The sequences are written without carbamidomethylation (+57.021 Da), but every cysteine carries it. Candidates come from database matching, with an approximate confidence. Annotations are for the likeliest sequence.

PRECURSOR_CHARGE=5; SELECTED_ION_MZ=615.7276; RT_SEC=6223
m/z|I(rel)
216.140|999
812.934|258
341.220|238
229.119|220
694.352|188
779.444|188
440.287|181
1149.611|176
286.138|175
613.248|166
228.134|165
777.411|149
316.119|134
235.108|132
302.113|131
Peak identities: y10 (1149.611); y13^2+ +YLQ (777.411); y14^2+ +A (812.934); b2 +NI (228.134); b3 +L (341.220); b4 +V (440.287); int(LDG) (286.138); int(PEAAED) (613.248)
Ranked matches:
  NILVPEAAEDLDGLAYLQGKDVDFVNKK (0.60)
Precursor neutral mass: 3073.602 Da

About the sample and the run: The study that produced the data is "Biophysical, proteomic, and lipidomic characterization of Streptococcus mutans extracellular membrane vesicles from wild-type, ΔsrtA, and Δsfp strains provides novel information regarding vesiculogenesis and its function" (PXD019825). Biological source: Streptococcus mutans serotype C. Conditions of this sample: material: cytoplasmic membrane; medium: Terleckyj defined medium; genotype: sfp deletion. The digesting enzyme was trypsin. These spectra were measured on Q Exactive HF.